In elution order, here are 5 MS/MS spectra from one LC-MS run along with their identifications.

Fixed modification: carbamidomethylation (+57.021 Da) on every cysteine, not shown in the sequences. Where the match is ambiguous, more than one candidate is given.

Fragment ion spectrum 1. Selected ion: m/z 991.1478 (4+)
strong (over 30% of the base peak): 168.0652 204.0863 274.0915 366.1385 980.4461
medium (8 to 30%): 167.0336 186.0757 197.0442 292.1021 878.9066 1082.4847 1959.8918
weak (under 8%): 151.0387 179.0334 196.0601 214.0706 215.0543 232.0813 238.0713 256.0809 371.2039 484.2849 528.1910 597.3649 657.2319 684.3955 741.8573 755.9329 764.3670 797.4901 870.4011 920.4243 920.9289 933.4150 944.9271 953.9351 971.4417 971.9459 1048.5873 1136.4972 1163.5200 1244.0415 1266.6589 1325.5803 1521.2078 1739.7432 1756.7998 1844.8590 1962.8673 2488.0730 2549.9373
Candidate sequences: {"DN(+2204.77)CTSMGGHLSILHSK": "90%"}
Mods: an N-glycan of composition HexNAc4Hex5NeuAc2 on N2 | Monoisotopic mass: 3960.5757 Da | Precursor error: -3.4 ppm | Matched intensity: 76% | Measured neutral mass: 3960.562 Da | Residues whose order the peaks leave open: D1-N2, C3-T4, S5-M6, G7-H9, H14-K16
Annotation: HexNAc-2H2O oxonium = 168.07; HexNAc-H2O oxonium = 186.08; HexNAc oxonium = 204.09; NeuAc-H2O oxonium = 274.09; NeuAc oxonium = 292.10; HexHexNAc oxonium = 366.14; y3 = 371.20; y4 = 484.28; Hex2HexNAc oxonium = 528.19; y5 = 597.36; HexHexNAcNeuAc oxonium = 657.23; y6 = 684.40; y14++ = 764.37; y7 = 797.49; Y0++ = 878.91; Y1++ = 980.45; y10 = 1048.59; Y4++ = 1244.04; y12 = 1266.66; Y0 = 1756.80; Y1 = 1959.89

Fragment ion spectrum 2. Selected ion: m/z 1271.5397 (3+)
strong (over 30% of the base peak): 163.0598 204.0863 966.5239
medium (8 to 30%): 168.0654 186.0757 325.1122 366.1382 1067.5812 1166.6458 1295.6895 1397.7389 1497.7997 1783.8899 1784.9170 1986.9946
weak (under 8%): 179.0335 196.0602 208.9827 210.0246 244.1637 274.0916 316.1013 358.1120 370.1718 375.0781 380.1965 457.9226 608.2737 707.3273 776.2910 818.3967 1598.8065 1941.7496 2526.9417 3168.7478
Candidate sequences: {"N(+2026.69)ATTTEVTPEFYAVLK with an M+2 precursor": "90%"}
Mods: an N-glycan of composition HexNAc2Hex10 on N1 | Monoisotopic mass: 3809.5910 Da | Matched intensity: 65% | Measured neutral mass: 3811.597 Da (M+2 peak) | Residues whose order the peaks leave open: N1-A2, P9-K16
Annotation: HexNAc-2H2O oxonium = 168.07; HexNAc-H2O oxonium = 186.08; HexNAc oxonium = 204.09; HexHexNAc oxonium = 366.14; b4-H2O = 370.17; int. PEFYA = 608.27; b8 = 818.40; y8 = 966.52; y9 = 1067.58; y10 = 1166.65; y11 = 1295.69; y13 = 1497.80; y14 = 1598.81; Y0 = 1783.89; Y1 = 1986.99

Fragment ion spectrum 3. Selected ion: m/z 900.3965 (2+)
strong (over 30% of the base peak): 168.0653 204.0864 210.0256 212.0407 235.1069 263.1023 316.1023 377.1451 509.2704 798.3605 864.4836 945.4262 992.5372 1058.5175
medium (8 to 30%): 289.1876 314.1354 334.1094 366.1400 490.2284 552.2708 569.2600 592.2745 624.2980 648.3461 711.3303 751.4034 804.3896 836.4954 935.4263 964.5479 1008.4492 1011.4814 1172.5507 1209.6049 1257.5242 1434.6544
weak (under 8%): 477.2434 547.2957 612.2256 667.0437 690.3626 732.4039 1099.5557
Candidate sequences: {"DFNLFSSDGYAAK + O-linked sugar of composition HexNAc1Hex1 (+365.132 Da) (site open)": "90%"}
Measured neutral mass: 1798.778 Da
Annotation: HexNAc-2H2O oxonium = 168.07; HexNAc oxonium = 204.09; a2 = 235.11; b2 = 263.10; y3 = 289.19; HexHexNAc oxonium = 366.14; b3 = 377.15; b4 = 490.23; y5 = 509.27; y6 = 624.30; y7 = 711.33; y8 = 798.36; y9 = 945.43; y10 = 1058.52; y11 = 1172.55; Y0 = 1434.65

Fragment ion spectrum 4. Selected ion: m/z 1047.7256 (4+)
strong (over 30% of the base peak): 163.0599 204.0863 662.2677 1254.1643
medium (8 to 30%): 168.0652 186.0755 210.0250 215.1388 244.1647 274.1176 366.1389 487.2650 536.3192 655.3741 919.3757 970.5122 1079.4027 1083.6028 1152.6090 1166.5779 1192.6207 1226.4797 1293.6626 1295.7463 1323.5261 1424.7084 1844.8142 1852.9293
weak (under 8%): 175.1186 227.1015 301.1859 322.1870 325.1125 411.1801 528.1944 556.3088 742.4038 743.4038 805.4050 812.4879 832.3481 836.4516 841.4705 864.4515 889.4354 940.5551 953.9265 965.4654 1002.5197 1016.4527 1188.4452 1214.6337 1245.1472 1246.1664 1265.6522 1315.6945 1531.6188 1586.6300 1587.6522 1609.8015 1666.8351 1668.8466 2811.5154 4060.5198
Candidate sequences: {"NKEIAVSVEIMTPENITIFR plus an N-glycan near 1882 Da; its composition is open, taking the precursor as the M+2 isotope peak": "90%"}
Measured neutral mass: 4186.873 Da
Annotation: HexNAc-2H2O oxonium = 168.07; y1 = 175.12; HexNAc-H2O oxonium = 186.08; HexNAc oxonium = 204.09; y2 = 322.19; HexHexNAc oxonium = 366.14; Hex2HexNAc oxonium = 528.19; y4 = 536.32; b5 = 556.31; b6 = 655.37; b7 = 742.40; Y1+++ = 836.45; b8 = 841.47; b9 = 970.51; b10 = 1083.60; Y0++ = 1152.61; b11 = 1214.63; Y1++ = 1254.16; b12 = 1315.69; b17-NH3 = 1852.93

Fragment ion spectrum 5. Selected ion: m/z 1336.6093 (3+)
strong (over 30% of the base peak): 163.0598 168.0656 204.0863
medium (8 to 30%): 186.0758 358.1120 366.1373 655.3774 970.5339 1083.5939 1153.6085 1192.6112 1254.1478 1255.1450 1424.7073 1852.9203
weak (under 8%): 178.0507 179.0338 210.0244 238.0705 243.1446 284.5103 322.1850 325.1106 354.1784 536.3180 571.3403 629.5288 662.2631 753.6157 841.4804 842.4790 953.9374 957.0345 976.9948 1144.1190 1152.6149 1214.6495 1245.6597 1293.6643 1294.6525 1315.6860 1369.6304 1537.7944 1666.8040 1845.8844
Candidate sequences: {"NKEIAVSVEIMTPEN(+1702.58)ITIFR with an M+1 precursor": "90%"}
Mods: an N-glycan of composition HexNAc2Hex8 on N15 | Monoisotopic mass: 4005.8009 Da | Matched intensity: 56% | Measured neutral mass: 4006.806 Da (M+1 peak) | Residues whose order the peaks leave open: N1-K2, E3-V6, S7-V8, P13-I16, T17-I18, F19-R20
Annotation: HexNAc-2H2O oxonium = 168.07; HexNAc-H2O oxonium = 186.08; HexNAc oxonium = 204.09; b2 = 243.14; y2 = 322.19; b3-H2O = 354.18; HexHexNAc oxonium = 366.14; y4 = 536.32; b6 = 655.38; b8 = 841.48; b8 iso1 = 842.48; b9 = 970.53; b10 = 1083.59; Y0++ = 1152.61; b11 = 1214.65; Y1++ = 1254.15; b12 = 1315.69; b17-NH3 = 1852.92

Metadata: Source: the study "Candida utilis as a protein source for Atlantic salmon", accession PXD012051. The sample under study is from Salmo salar. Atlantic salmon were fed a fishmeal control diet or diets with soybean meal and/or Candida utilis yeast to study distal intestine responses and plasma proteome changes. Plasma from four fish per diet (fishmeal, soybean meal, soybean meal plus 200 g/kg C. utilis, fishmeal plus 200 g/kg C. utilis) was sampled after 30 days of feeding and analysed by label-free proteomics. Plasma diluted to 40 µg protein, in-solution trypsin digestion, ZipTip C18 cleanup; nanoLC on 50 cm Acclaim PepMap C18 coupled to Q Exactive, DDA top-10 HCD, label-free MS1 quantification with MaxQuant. Recorded for this sample: material: blood plasma. Protein digestion was performed with trypsin. Source instrument: Q Exactive.